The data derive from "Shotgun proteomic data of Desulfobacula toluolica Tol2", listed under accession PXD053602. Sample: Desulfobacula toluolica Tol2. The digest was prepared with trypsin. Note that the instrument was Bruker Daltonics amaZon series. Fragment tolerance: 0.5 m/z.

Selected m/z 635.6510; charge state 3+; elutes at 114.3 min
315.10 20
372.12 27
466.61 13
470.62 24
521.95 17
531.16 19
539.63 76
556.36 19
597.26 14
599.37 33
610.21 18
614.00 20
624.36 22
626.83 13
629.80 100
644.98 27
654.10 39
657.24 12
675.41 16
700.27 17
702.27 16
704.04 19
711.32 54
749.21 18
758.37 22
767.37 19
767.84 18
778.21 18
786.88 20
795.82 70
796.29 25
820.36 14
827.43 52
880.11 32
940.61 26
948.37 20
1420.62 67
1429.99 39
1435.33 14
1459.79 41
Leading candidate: QKELGMDYIDINLGPAK
Confidence in the match: firm, 99%
Molecular formula: C84H137N21O27S; Monoisotopic mass: 1903.9713 Da; Share of listed intensity explained: 70%; From protein: MetH: 5-methyltetrahydrofolate corrinoid/iron-sulfur protein methyltransferase (metH, K0NKT0); Taxon: Desulfobacula toluolica; Observed mass: 1903.931 Da
Assigned peaks: 629.80 p-H2O+++, 539.63 b9++, 795.82 b14++, 1420.62 b12+, 711.32 b12++, 827.43 y8+, 654.10 b11++, 599.37 y6+, 880.11 b16++, 372.12 y4+, 644.98 b11-H2O++, 940.61 y9+, 470.62 y9++, 758.37 b13-H2O++, 315.10 y3+, 786.88 b14-H2O++, 556.36 b5+, 767.37 b13++, 704.04 y13++, 610.21 y11++, 675.41 y12++, 702.27 b12-NH3++ or b12-H2O++, 597.26 b10++